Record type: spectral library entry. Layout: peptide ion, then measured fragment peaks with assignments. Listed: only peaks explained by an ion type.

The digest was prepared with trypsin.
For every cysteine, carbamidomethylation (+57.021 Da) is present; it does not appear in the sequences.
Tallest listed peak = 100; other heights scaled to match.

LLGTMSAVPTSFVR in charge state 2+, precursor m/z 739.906
120.081=28 imm F;
143.117=13 internal LG-CO;
159.076=8 internal GT;
169.133=5 internal VP-CO;
171.112=14 internal LG;
175.118=35 y1;
197.128=9 internal VP;
199.180=45 a2;
227.175=23 b2;
254.150=6 internal LGT-H2O;
272.159=5 internal LGT;
284.196=10 b3;
367.233=8 b4-H2O;
385.243=6 b4;
508.282=10 y4;
609.337=7 y5;
688.377=5 y6-H2O;
689.361=6 y6-NH3;
706.386=100 y6;
805.455=27 y7;
876.493=28 y8;
963.523=57 y9;
1094.565=37 y10;
1195.605=6 y11;
1252.633=37 y12
Confidence: 99%

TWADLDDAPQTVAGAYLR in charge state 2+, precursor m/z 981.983
129.065=9 internal AG;
136.075=11 imm Y;
159.091=7 imm W;
175.118=17 y1;
201.122=6 internal TV;
226.118=7 internal PQ;
260.138=28 a2;
288.133=46 b2;
302.096=6 internal DDA;
359.169=6 b3;
451.264=9 y3;
456.184=5 b4-H2O;
474.196=12 b4;
579.322=14 y5;
650.359=33 y6;
749.428=7 y7;
799.325=5 b7-H2O;
850.473=10 y8;
1075.585=100 y10;
1146.629=25 y11;
1261.644=18 y12;
1376.670=28 y13;
1489.754=10 y14;
1604.780=12 y15;
1675.820=8 y16
Confidence: 99%

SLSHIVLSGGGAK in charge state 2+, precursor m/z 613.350
110.071=53 imm H;
129.102=70 y1-H2O;
130.086=12 y1-NH3;
147.112=28 y1;
173.128=48 a2;
197.103=19 internal SH-CO;
201.123=23 b2;
213.160=13 internal IV;
223.155=16 internal HI-CO;
225.098=24 internal SH;
251.150=13 internal HI;
338.182=23 internal LSH;
397.219=11 a4;
407.203=21 b4-H2O;
425.213=34 b4;
476.246=36 y6;
510.300=17 a5;
513.290=21 y11 2+;
538.298=24 b5;
589.330=34 y7;
637.369=12 b6;
688.398=100 y8;
750.445=11 b7;
801.481=65 y9;
938.547=11 y10;
1025.572=24 y11
Confidence: 99%